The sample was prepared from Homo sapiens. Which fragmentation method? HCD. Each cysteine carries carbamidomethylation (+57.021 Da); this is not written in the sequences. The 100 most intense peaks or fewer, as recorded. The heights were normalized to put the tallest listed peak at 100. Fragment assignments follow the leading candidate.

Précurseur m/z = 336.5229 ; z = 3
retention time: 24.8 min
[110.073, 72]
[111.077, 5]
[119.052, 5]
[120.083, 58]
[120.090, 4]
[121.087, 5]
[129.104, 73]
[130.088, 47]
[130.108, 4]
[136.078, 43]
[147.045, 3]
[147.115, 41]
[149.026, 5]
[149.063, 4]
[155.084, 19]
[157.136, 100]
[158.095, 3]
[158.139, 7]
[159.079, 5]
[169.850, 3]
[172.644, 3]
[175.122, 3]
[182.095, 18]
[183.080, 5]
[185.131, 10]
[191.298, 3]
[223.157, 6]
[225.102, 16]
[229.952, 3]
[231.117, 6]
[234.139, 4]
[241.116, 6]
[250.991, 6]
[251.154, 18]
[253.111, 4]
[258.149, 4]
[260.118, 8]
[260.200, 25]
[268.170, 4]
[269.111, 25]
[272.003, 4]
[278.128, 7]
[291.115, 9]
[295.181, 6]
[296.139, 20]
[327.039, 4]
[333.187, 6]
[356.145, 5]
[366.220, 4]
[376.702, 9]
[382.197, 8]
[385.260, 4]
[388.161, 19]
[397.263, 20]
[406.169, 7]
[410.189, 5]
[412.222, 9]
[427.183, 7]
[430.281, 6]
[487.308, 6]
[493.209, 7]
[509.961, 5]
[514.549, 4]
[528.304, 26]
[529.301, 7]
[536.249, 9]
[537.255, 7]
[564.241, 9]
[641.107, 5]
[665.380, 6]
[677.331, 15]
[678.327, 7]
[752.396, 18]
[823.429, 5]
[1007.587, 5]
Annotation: y1 at 147.115, y2 at 260.200, y3 at 397.263, y4 at 528.304, y5++ at 333.187, y6 at 752.396, y6++ at 376.702, y7 at 823.429, y7++ at 412.222, b2 at 185.131, y1-H2O at 129.104, y1-NH3 at 130.088, a2 at 157.136, internal-AS at 159.079, internal-HL-CO at 223.157, internal-SH at 225.102, internal-HM-CO at 241.116, internal-HL at 251.154, internal-HM at 269.111, internal-ASH-H2O at 278.128, internal-ASH at 296.139, internal-SHM at 356.145, internal-MHL at 382.197, internal-HMH at 406.169, internal-ASHM at 427.183, Imm-H at 110.073, Imm-H iso1 at 111.077, y1-H2O iso1 at 130.108, a2 iso1 at 158.139
Candidate: AIASHMHLK
ID confidence: 99%
Modified residues: none
Chemical formula: C44H74N14O11S
Calculated mass: 1006.5382 Da
Mass error: +8.6 ppm
Matched intensity: 62%
Source protein: Protein Wnt-3a (WNT3A, P56704)
Location: 194-202
Species: Homo sapiens
Precursor neutral mass: 1006.547 Da
Residues whose order the peaks leave open: A1-I2